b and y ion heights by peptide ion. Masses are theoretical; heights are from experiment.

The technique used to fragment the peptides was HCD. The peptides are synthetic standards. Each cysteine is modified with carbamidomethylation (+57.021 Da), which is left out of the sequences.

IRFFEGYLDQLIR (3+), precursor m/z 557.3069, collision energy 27
  (175.119,132) "y1"
  (265.176,18) "y4++"
  (270.192,17) "b2"
  (288.203,158) "y2"
  (322.690,46) "y5++"
  (347.190,16) "b5++"
  (375.700,28) "b6++"
  (379.232,108) "y6++"
  (401.287,193) "y3"
  (417.261,13) "b3"
  (457.232,95) "b7++"
  (460.764,20) "y7++"
  (513.774,23) "b8++"
  (529.346,322) "y4"
  (564.329,61) "b4"
  (571.287,36) "b9++"
  (635.317,24) "b10++"
  (644.373,1000) "y5"
  (691.859,19) "b11++"
  (693.372,134) "b5"
  (750.393,499) "b6"
  (757.457,420) "y6"
  (778.915,6) "y12++"
  (913.457,822) "b7"
  (920.520,36) "y7"
  (977.541,48) "y8"
  (1026.541,90) "b8"
  (1141.568,44) "b9"
  (1269.626,37) "b10"
  (1382.710,11) "b11"

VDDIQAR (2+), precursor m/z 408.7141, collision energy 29
  (175.119,72) "y1"
  (215.103,197) "b2"
  (246.156,49) "y2"
  (330.130,173) "b3"
  (374.215,340) "y3"
  (487.299,354) "y4"
  (602.326,823) "y5"
  (717.353,1000) "y6"

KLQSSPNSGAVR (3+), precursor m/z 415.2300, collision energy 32
  (173.116,24) "y3++"
  (175.119,526) "y1"
  (242.186,61) "b2"
  (245.143,54) "y5++"
  (272.658,37) "b5++"
  (274.187,378) "y2"
  (345.224,396) "y3"
  (350.690,129) "y7++"
  (370.245,147) "b3"
  (402.246,901) "y4"
  (421.722,34) "b8++"
  (457.277,171) "b4"
  (489.278,1000) "y5"
  (501.752,64) "y10++"
  (544.309,702) "b5"
  (603.321,373) "y6"
  (641.362,42) "b6"
  (700.374,121) "y7"
  (755.405,157) "b7"

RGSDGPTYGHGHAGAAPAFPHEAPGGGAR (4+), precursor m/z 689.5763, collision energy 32
  (175.119,95) "y1"
  (416.189,455) "b4"
  (426.210,332) "y9++"
  (450.869,40) "b14+++"
  (473.210,50) "b5"
  (474.548,47) "b15+++"
  (474.736,867) "y10++"
  (498.227,152) "b16+++"
  (514.273,833) "y6"
  (514.731,110) "b10++"
  (543.242,203) "b11++"
  (548.270,79) "y11++"
  (554.257,226) "b18+++"
  (557.610,96) "y18+++"
  (576.617,33) "y19+++"
  (585.310,768) "y7"
  (603.280,57) "b19+++"
  (611.771,345) "b12++"
  (622.303,32) "y20+++"
  (632.315,286) "y13++"
  (641.310,35) "y21+++"
  (647.290,242) "b13++"
  (667.834,63) "y14++"
  (671.311,160) "b7"
  (675.800,151) "b14++"
  (681.317,261) "b21+++"
  (711.319,358) "b15++"
  (714.353,861) "y8"
  (724.332,374) "b22+++"
  (731.863,164) "y16++"
  (746.837,1000) "b16++"
  (748.011,128) "b23+++"
  (767.381,177) "y17++"
  (780.362,51) "b24+++"
  (780.705,104) "y25+++"
  (795.364,67) "b17++"
  (799.369,37) "b25+++"
  (830.882,982) "b18++"
  (834.374,80) "b8"
  (835.911,91) "y18++"
  (837.383,39) "b27+++"
  (848.058,110) "y27+++"
  (851.412,413) "y9"
  (864.422,63) "y19++"
  (891.396,346) "b9"
  (904.417,819) "b19++"
  (948.465,649) "y10"
  (1028.454,163) "b10"
  (1085.476,153) "b11"
  (1093.517,65) "y23++"
  (1095.533,69) "y11"
  (1166.570,58) "y12"
  (1263.623,80) "y13"

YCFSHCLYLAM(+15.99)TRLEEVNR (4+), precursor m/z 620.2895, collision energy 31
  (175.119,189) "y1"
  (289.162,25) "y2"
  (324.101,434) "b2"
  (388.230,107) "y3"
  (428.149,204) "b6++"
  (458.254,24) "y7++"
  (484.691,37) "b7++"
  (508.778,95) "y8++"
  (517.273,110) "y4"
  (566.223,31) "b8++"
  (582.296,259) "y9++"
  (595.299,36) "y14+++"
  (617.814,835) "y10++"
  (640.985,566) "y15+++"
  (646.315,31) "y5"
  (669.996,277) "y16+++"
  (674.356,892) "y11++"
  (695.261,40) "b5"
  (719.019,813) "y17+++"
  (755.888,809) "y12++"
  (759.400,98) "y6"
  (772.362,1000) "y18+++"
  (812.430,489) "y13++"
  (855.291,87) "b6"
  (892.445,535) "y14++"
  (960.975,110) "y15++"
  (968.375,143) "b7"
  (1004.491,83) "y16++"
  (1131.439,103) "b8"

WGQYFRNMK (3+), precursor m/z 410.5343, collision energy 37
  (147.113,1000) "y1"
  (278.153,108) "y2"
  (392.196,145) "y3"
  (429.718,66) "y6++"
  (522.258,154) "y8++"
  (548.297,190) "y4"
  (695.366,580) "y5"
  (858.429,838) "y6"

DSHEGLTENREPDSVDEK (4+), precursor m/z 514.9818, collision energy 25
  (147.113,98) "y1"
  (203.066,18) "b2"
  (245.629,36) "y4++"
  (276.155,399) "y2"
  (289.145,73) "y5++"
  (320.140,50) "b6++"
  (340.125,27) "b3"
  (370.664,206) "b7++"
  (391.182,272) "y3"
  (395.185,96) "y7++"
  (455.872,25) "b12+++"
  (469.168,37) "b4"
  (473.551,353) "y12+++"
  (490.251,159) "y4"
  (526.189,335) "b5"
  (537.757,76) "y9++"
  (570.257,34) "b10++"
  (573.267,37) "y15+++"
  (577.283,368) "y5"
  (594.778,962) "y10++"
  (618.954,32) "y16+++"
  (634.779,237) "b11++"
  (639.273,571) "b6"
  (659.299,1000) "y11++"
  (692.310,95) "y6"
  (709.823,681) "y12++"
  (740.321,134) "b7"
  (740.819,142) "b13++"
  (784.335,145) "b14++"
  (789.362,76) "y7"
  (859.397,49) "y15++"

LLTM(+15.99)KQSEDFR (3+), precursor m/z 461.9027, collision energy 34
  (175.119,275) "y1"
  (227.175,175) "b2"
  (322.187,1000) "y2"
  (437.214,110) "y3"
  (455.225,191) "y7++"
  (528.743,109) "y8++"
  (566.257,75) "y4"
  (579.266,299) "y9++"
  (605.295,49) "b10++"
  (635.808,96) "y10++"
  (653.289,417) "y5"
  (781.348,547) "y6"
  (909.442,361) "y7"

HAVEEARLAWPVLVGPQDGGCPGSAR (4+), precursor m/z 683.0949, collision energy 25
  (175.119,58) "y1"
  (209.103,62) "b2"
  (244.135,123) "y5++"
  (246.156,26) "y2"
  (308.172,71) "b3"
  (324.150,47) "y6++"
  (333.188,21) "y3"
  (390.210,28) "y4"
  (420.888,101) "b11+++"
  (437.214,18) "b4"
  (438.685,32) "y9++"
  (453.910,45) "b12+++"
  (487.262,476) "y5"
  (489.262,58) "b9++"
  (491.605,54) "b13+++"
  (502.714,19) "y10++"
  (551.241,767) "y11++"
  (579.751,631) "y12++"
  (582.301,328) "b10++"
  (629.286,144) "y13++"
  (630.828,193) "b11++"
  (647.293,101) "y6"
  (680.362,1000) "b12++"
  (704.314,146) "y7"
  (736.904,999) "b13++"
  (761.336,279) "y8"
  (786.438,472) "b14++"
  (793.395,49) "b7"
  (814.949,390) "b15++"
  (876.363,276) "y9"
  (977.516,60) "b9"
  (1004.421,57) "y10"
  (1101.474,102) "y11"
  (1158.496,90) "y12"
  (1163.596,125) "b10"
  (1257.564,28) "y13"

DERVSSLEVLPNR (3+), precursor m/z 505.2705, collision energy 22
  (175.119,12) "y1"
  (193.611,76) "y3++"
  (245.077,7) "b2"
  (250.153,67) "y4++"
  (289.162,11) "y2"
  (294.143,2) "b5++"
  (299.687,28) "y5++"
  (337.659,8) "b6++"
  (364.208,15) "y6++"
  (386.215,1000) "y3"
  (394.201,22) "b7++"
  (401.178,7) "b3"
  (420.751,9) "y7++"
  (458.722,175) "b8++"
  (499.299,311) "y4"
  (508.256,189) "b9++"
  (564.798,50) "b10++"
  (587.278,24) "b5"
  (598.367,289) "y5"
  (635.367,3) "y11++"
  (674.310,125) "b6"
  (727.410,122) "y6"
  (787.394,171) "b7"
  (840.494,2) "y7"
  (916.437,386) "b8"
  (927.526,2) "y8"
  (1015.505,290) "b9"
  (1128.589,21) "b10"

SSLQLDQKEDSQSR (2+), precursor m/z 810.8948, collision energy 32
  (175.071,94) "b2"
  (175.119,72) "y1"
  (262.151,69) "y2"
  (288.155,131) "b3"
  (390.210,69) "y3"
  (416.214,383) "b4"
  (477.242,576) "y4"
  (489.236,60) "y8++"
  (529.298,123) "b5"
  (546.749,58) "y9++"
  (592.269,294) "y5"
  (603.291,224) "y10++"
  (644.325,107) "b6"
  (667.321,275) "y11++"
  (721.311,574) "y6"
  (723.863,381) "y12++"
  (767.379,129) "y13++"
  (772.384,60) "b7"
  (849.406,488) "y7"
  (977.465,611) "y8"
  (1029.521,68) "b9"
  (1092.492,1000) "y9"
  (1144.548,130) "b10"
  (1205.576,761) "y10"
  (1333.634,161) "y11"
  (1359.639,10) "b12"
  (1446.718,25) "y12"

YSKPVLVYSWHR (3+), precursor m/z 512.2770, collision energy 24
  (175.119,186) "y1"
  (249.632,66) "y3++"
  (251.103,98) "b2"
  (293.148,147) "y4++"
  (312.178,107) "y2"
  (344.705,83) "b6++"
  (374.680,537) "y5++"
  (379.198,38) "b3"
  (394.239,133) "b7++"
  (424.214,216) "y6++"
  (475.771,55) "b8++"
  (480.756,50) "y7++"
  (498.257,248) "y3"
  (575.319,105) "b5"
  (578.817,453) "y9++"
  (585.289,586) "y4"
  (642.864,224) "y10++"
  (680.856,57) "b11++"
  (686.380,238) "y11++"
  (688.403,495) "b6"
  (748.353,1000) "y5"
  (787.471,411) "b7"
  (847.421,168) "y6"
  (950.535,55) "b8"

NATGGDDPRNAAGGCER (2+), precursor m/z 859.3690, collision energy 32
  (175.119,28) "y1"
  (186.087,11) "b2"
  (287.135,7) "b3"
  (304.162,4) "y2"
  (544.257,1000) "y10++"
  (578.235,10) "y5"
  (601.770,21) "y11++"
  (631.232,14) "b7"
  (649.272,13) "y6"
  (720.309,8) "y7"
  (834.352,20) "y8"
  (1087.506,16) "y10"
  (1414.576,8) "b15"